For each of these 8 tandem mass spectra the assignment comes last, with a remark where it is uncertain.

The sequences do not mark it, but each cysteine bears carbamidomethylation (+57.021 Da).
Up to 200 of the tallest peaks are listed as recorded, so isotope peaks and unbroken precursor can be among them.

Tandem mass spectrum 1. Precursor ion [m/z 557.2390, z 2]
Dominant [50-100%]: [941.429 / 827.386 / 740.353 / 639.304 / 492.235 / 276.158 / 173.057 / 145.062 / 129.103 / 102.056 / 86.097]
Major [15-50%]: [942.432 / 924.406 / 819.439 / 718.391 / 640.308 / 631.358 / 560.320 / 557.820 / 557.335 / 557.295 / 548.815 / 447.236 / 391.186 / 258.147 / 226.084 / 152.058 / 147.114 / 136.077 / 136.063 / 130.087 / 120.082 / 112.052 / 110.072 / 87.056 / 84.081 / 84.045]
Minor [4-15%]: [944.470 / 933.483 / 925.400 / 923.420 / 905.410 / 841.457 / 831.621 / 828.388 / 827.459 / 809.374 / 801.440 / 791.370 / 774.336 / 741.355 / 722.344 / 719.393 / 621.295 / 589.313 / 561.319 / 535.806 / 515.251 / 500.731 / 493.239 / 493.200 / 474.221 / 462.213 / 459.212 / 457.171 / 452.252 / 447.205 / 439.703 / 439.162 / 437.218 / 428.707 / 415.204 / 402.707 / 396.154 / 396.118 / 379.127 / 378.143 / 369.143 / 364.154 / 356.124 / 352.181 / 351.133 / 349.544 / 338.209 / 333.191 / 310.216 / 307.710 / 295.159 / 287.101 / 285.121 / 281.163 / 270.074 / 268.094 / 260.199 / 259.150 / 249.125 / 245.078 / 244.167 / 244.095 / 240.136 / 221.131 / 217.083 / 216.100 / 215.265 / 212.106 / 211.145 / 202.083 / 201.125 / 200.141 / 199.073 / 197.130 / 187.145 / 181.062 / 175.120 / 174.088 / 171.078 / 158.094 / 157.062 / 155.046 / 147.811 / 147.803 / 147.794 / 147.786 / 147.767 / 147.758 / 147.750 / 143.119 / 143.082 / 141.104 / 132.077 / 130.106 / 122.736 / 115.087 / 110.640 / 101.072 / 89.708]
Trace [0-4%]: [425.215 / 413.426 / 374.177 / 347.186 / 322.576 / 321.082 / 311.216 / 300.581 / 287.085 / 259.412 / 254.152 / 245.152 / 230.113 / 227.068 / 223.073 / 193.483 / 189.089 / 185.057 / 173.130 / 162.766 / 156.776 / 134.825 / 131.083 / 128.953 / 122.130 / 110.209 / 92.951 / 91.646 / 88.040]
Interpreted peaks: y1 (147.114); y2 (276.158); y3 (391.186); y4 (492.235); y5 (639.304); y6 (740.353); y7 (827.386); y8 (941.429); y1-H2O (129.103); y1-NH3 (130.087); y2-H2O (258.147); y4-H2O (474.221); y5-H2O (621.295); y6-H2O (722.344); y7-H2O (809.374); y8-H2O (923.420); y8-NH3 (924.406); y8-H2O 2+ (462.213); b2-H2O (268.094); internal FTD (364.154); internal FTDE (493.200); imm. E-H2O (84.045); imm. K-NH3 (84.081); imm. N (87.056); imm. D (88.040); imm. E (102.056); imm. F (120.082); y1-H2O 13C (130.106); y2-H2O 13C (259.150); y4 13C (493.239); y5 13C (640.308); y6 13C (741.355); y7 13C (828.388); y8-NH3 13C (925.400); y8 13C (942.432)
Leading candidate: (ac)-ENSTFTDEK via the M+1 peak
Certainty: 0.85
Alternative assignments: (ac)-EN(deam)STFTDEK [0.05]

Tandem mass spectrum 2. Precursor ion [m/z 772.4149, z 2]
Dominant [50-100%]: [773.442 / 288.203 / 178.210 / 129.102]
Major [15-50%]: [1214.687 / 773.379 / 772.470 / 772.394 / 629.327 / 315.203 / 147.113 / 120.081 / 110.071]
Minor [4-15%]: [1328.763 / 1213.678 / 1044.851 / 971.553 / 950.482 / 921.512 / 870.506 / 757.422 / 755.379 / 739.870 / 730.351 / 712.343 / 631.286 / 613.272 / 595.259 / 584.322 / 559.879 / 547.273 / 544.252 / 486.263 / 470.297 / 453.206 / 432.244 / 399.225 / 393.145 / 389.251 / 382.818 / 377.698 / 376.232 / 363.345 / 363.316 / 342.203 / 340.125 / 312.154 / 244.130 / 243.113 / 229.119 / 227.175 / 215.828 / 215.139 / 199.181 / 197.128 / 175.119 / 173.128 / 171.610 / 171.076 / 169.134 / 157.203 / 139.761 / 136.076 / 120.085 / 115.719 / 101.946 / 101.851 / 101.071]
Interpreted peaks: no ion series assigned
Leading candidate: unknown

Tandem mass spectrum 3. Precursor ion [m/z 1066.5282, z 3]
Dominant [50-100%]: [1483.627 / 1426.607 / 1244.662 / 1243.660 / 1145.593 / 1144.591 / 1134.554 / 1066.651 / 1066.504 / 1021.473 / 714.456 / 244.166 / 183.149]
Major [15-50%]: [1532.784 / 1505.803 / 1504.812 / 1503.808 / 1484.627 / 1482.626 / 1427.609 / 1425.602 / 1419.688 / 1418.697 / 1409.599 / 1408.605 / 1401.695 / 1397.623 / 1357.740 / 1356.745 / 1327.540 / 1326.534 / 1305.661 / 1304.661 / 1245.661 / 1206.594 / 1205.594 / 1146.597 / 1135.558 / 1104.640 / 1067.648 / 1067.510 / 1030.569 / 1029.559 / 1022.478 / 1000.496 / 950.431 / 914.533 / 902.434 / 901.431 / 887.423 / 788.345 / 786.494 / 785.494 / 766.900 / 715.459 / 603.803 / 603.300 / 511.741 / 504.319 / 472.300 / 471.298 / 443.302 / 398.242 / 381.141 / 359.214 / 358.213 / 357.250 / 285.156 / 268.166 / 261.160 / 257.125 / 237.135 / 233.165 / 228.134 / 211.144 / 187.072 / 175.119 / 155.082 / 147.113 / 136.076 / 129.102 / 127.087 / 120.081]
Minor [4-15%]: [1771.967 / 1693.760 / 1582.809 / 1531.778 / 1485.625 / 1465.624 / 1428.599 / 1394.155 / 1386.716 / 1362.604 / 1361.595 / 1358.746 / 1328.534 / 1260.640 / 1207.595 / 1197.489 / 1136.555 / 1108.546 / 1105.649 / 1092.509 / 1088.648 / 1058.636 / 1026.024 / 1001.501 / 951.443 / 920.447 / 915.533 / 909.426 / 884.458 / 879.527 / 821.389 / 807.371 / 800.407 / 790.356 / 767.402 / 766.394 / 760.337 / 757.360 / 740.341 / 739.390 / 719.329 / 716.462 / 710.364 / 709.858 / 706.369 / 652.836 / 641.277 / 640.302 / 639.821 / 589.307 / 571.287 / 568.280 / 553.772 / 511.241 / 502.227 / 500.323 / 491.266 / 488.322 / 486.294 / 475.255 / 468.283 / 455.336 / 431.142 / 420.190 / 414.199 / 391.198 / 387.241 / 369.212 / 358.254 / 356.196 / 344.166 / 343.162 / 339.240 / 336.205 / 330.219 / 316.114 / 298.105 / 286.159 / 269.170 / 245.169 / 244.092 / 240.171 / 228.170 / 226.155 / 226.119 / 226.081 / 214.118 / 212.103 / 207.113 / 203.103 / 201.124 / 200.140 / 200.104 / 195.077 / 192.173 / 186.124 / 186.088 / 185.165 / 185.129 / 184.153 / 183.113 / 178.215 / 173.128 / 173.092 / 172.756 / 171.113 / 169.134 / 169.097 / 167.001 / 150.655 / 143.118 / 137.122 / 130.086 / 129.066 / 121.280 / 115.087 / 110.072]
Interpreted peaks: y1 (147.113); y2 (244.166); y3 (357.250); y4 (504.319); y6 (714.456); y7 (785.494); y8 (914.533); y9 (1029.559); y10 (1144.591); y11 (1243.660); y12 (1356.745); y13 (1503.808); b6 (807.371); b10 (1197.489); b11 (1326.534); b12 (1425.602); b13 (1482.626); y1-H2O (129.102); y1-NH3 (130.086); y2-H2O (226.155); y3-H2O (339.240); b12-CH4SO (1361.595); a12 (1397.623); internal GPI (268.166); internal GEE-H2O (298.105); internal GEE (316.114); internal PIF (358.213); internal DDEA (431.142); internal PIFL (471.298); internal FLVD (475.255); imm. F (120.081); y2 13C (245.169); y3 13C (358.254); internal PIFL 13C (472.300); y6 13C (715.459); y6 13C2 (716.462); y7 13C (786.494); y8 13C (915.533); y9 13C (1030.569); y10 13C (1145.593); y10 13C2 (1146.597); y11 13C (1244.662); y11 13C2 (1245.661); b11 13C (1327.540); b11 13C2 (1328.534); y12 13C (1357.740); y12 13C2 (1358.746); b12-CH4SO 13C (1362.604); b12 13C (1426.607); b12 13C2 (1427.609); b12 13C3 (1428.599); b13 13C (1483.627); b13 13C2 (1484.627); b13 13C3 (1485.625); y13 13C (1504.812); y13 13C2 (1505.803)
Leading candidate: KM(ox)VTEW(ox)GM(ox)GEEVGPIFLVDDEAPIFLPK via the M+2 peak
Certainty: 0.99

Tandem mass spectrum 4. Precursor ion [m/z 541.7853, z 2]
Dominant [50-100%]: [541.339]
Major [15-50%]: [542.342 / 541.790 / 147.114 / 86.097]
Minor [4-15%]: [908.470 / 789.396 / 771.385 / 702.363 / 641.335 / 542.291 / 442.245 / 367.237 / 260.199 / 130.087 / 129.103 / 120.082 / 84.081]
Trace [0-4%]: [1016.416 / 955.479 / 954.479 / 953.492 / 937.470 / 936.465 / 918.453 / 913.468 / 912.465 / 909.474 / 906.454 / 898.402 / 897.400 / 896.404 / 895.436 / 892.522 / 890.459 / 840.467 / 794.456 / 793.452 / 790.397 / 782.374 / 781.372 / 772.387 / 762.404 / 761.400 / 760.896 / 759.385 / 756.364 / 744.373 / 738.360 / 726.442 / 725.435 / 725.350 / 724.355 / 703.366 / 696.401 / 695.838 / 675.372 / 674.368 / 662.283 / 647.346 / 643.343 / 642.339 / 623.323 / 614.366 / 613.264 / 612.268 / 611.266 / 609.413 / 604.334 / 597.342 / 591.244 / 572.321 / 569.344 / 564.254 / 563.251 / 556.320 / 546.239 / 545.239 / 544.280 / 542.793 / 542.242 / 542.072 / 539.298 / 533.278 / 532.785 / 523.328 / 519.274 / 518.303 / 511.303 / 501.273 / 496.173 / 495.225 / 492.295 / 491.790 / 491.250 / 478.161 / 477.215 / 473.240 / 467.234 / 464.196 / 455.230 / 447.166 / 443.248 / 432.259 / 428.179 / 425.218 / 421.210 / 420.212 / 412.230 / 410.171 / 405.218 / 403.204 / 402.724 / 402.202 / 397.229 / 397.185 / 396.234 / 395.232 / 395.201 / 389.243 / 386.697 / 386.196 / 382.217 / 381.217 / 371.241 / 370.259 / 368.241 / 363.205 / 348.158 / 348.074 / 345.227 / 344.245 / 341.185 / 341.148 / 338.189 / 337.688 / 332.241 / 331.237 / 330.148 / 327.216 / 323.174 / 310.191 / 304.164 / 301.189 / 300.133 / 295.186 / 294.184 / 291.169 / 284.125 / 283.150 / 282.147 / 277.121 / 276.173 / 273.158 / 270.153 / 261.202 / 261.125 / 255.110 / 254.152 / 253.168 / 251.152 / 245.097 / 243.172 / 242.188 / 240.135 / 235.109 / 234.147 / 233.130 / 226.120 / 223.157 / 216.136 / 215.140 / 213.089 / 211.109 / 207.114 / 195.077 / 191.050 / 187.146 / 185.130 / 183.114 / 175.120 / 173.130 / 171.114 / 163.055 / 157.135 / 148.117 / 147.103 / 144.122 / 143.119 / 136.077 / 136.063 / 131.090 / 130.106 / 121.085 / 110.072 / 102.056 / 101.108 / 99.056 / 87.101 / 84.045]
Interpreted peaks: no ion series assigned
Leading candidate: none found

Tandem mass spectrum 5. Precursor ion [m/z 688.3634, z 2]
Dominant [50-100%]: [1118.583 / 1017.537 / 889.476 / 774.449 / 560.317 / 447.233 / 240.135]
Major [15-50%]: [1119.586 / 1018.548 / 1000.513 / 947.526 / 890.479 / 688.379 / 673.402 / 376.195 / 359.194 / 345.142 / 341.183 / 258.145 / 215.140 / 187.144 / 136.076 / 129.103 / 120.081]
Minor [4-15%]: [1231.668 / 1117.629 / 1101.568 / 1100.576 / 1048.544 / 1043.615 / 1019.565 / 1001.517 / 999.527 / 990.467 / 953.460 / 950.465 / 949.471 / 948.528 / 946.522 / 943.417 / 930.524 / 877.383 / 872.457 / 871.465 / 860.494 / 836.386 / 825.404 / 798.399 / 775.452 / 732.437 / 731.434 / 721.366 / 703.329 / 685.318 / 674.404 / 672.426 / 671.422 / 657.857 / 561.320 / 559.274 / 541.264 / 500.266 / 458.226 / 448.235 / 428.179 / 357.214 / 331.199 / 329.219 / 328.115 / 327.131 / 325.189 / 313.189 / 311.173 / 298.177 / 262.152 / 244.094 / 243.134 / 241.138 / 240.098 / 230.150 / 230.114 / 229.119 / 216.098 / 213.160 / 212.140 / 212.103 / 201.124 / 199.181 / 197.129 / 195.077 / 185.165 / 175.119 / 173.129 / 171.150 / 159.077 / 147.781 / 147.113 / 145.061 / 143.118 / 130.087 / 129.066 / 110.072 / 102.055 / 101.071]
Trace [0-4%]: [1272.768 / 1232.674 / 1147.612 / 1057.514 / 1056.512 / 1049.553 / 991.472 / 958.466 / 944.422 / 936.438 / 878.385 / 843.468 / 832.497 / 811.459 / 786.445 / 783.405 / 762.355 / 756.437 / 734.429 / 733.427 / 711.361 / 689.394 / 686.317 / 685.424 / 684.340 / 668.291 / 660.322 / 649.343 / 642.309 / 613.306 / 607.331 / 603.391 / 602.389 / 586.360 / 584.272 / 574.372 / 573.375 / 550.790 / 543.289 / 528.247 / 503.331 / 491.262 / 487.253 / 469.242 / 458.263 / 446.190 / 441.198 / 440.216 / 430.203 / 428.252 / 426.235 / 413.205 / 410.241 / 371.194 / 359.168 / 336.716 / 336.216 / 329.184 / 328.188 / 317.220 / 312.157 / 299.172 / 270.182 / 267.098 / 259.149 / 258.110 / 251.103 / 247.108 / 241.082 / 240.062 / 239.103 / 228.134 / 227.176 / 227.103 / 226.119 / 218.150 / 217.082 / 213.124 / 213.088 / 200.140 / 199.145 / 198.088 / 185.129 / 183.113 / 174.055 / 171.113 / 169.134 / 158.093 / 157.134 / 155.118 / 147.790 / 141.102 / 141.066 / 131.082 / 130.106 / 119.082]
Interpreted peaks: y1 (175.119); y2 (262.152); y3 (376.195); y4 (447.233); y5 (560.317); y6 (673.402); y7 (774.449); y8 (889.476); y9 (1017.537); y10 (1118.583); y11 (1231.668); y1-NH3 (158.093); y3-NH3 (359.168); y4-NH3 (430.203); y5-NH3 (543.289); y7-H2O (756.437); y8-H2O (871.465); y8-NH3 (872.457); y9-NH3 (1000.513); y9-H2O 2+ (500.266); y10-H2O (1100.576); y10-H2O 2+ (550.790); y11-H2O 2+ (607.331); internal IA-CO (157.134); internal IA (185.129); internal LT-CO (187.144); internal LT-H2O (197.129); internal II-CO (199.181); internal TQ-H2O (212.103); internal LT (215.140); internal QD-CO (216.098); internal DT (217.082); internal II (227.176); internal TQ (230.114); internal QD (244.094); internal IAN (299.172); internal TQD-H2O (327.131); internal TQD (345.142); internal TQDT (446.190); internal LTQD (458.226); imm. Q (101.071); y4 13C (448.235); y5 13C (561.320); y6 13C (674.404); y7 13C (775.452); y8 13C (890.479); y9-NH3 13C (1001.517); y9 13C (1018.548); y9 13C2 (1019.565); y10-H2O 13C (1101.568); y10 13C (1119.586); y11 13C (1232.674)
Leading candidate: (ac)-TLTQDTIIANSR via the M+1 peak
Certainty: 0.90

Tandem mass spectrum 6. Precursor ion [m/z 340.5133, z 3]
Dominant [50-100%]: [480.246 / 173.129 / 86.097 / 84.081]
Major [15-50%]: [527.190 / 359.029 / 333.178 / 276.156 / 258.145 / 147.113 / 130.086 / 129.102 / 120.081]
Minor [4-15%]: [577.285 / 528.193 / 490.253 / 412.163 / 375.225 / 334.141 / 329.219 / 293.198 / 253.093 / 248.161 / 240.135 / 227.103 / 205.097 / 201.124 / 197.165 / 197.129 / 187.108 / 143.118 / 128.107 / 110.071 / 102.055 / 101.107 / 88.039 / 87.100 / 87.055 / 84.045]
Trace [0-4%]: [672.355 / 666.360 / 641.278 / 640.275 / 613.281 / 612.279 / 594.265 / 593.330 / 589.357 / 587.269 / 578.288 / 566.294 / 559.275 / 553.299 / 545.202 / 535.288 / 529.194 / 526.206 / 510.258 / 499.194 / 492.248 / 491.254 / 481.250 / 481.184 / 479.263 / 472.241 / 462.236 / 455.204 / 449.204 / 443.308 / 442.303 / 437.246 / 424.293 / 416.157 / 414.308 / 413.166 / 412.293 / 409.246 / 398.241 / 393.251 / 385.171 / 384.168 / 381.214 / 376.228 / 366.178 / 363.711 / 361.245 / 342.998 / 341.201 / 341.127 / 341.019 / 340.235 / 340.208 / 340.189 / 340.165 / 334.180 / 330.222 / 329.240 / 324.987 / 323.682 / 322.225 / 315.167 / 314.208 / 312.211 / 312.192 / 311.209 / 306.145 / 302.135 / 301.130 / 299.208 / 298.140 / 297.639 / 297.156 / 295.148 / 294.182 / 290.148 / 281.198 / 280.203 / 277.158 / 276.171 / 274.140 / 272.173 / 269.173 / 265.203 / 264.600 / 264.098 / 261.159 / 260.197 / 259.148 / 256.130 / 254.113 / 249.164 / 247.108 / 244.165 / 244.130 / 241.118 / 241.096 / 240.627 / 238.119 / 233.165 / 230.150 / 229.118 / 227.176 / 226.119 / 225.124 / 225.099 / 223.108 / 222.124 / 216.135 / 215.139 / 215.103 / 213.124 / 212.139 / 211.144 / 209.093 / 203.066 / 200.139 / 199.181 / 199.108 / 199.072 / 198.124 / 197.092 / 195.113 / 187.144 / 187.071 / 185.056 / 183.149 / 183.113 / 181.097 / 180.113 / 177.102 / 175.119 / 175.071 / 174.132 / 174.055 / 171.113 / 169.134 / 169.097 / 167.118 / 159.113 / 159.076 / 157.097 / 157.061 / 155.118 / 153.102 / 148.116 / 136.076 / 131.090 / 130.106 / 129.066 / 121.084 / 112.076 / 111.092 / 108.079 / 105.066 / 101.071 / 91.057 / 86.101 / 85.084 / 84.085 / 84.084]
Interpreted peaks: y1 (147.113); y2 (260.197); y5 (577.285); b2 (258.145); y1-H2O (129.102); y1-NH3 (130.086); y3-H2O (329.219); y5-H2O (559.275); b2-H2O (240.135); b2-NH3 (241.118); b4-H2O 2+ (213.124); a1 (101.107); a2 (230.150); internal EKG-H2O (297.156); internal EKG (315.167); imm. E-H2O (84.045); imm. K-NH3 (84.081); imm. L/I (86.097); imm. E (102.055); imm. K-NH3 13C (85.084); imm. L/I 13C (87.100); y1-H2O 13C (130.106); y1-NH3 13C (131.090); y1 13C (148.116); b2 13C (259.148); y3-H2O 13C (330.222); y5 13C (578.288)
Leading candidate: KEKGN(deam)N(deam)SIK
Certainty: 0.85

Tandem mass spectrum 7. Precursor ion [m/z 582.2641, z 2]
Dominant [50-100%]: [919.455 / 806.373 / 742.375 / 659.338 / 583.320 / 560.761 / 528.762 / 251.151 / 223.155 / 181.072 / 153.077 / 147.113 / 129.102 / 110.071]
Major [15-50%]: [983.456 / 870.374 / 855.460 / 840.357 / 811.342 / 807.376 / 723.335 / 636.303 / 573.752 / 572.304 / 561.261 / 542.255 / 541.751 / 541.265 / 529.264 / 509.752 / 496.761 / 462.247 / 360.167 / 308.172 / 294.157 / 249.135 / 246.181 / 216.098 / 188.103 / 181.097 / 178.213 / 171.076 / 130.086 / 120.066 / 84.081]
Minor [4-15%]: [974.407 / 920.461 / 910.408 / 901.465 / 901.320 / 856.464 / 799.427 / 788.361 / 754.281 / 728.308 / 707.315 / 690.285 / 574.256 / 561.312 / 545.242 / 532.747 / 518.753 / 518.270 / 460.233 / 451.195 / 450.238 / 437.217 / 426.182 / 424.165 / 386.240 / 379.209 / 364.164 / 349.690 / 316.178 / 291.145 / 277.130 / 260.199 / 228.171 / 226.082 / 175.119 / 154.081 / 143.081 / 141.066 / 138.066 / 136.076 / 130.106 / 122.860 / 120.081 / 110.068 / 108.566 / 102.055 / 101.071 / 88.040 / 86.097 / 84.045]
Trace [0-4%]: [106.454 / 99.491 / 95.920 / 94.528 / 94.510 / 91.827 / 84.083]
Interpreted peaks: y1 (147.113); y2 (246.181); y4 (450.238); y6 (636.303); y7 (723.335); y8 (870.374); y9 (983.456); y1-H2O (129.102); y1-NH3 (130.086); y2-H2O (228.171); y4-CH4SO (386.240); y6-CH4SO (572.304); y7-CH4SO (659.338); y8-CH4SO (806.373); y9-CH4SO (919.455); imm. E-H2O (84.045); imm. K-NH3 (84.081); imm. L/I (86.097); imm. E (102.055); imm. H (110.071); y1-H2O 13C (130.106); y8-CH4SO 13C (807.376); y9-CH4SO 13C (920.461)
Leading candidate: (ac)-HLM(ox)SGEGM(ox)VK via the M+1 peak
Certainty: 0.90

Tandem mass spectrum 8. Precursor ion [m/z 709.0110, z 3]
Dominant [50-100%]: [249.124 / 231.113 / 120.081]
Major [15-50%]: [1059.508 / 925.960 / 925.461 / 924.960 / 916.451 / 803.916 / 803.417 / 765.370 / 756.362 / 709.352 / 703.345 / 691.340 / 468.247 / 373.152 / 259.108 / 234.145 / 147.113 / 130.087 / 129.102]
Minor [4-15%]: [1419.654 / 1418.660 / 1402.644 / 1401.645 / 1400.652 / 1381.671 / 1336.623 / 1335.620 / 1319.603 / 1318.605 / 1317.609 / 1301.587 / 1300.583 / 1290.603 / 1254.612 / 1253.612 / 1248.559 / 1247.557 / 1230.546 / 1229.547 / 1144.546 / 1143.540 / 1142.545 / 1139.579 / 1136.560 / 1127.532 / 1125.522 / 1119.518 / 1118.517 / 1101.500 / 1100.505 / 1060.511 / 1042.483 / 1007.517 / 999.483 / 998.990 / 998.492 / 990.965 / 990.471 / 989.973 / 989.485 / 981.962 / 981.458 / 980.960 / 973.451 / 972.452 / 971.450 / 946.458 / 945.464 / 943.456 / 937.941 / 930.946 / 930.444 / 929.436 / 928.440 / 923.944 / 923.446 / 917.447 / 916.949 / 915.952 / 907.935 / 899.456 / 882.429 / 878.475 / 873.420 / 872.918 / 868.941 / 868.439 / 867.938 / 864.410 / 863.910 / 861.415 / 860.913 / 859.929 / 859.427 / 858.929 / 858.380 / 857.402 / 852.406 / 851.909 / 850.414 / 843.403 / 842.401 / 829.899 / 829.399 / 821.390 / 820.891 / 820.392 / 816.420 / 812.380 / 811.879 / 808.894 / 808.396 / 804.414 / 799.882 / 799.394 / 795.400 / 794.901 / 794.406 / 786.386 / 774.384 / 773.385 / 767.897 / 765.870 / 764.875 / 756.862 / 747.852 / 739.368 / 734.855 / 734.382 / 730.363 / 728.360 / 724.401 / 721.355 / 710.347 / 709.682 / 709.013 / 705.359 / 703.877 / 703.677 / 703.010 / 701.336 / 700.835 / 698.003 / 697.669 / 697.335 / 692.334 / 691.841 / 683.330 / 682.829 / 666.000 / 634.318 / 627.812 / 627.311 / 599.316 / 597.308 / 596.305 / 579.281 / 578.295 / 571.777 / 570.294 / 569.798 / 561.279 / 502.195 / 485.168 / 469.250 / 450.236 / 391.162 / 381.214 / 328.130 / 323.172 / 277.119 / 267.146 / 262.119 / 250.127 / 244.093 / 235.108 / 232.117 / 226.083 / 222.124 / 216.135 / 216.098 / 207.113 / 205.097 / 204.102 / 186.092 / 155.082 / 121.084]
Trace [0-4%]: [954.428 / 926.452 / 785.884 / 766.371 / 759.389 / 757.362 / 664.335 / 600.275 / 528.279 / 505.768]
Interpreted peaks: no ion series assigned
Leading candidate: unassigned

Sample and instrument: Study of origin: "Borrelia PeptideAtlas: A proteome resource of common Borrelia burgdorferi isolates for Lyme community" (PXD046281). organism=Borreliella burgdorferi.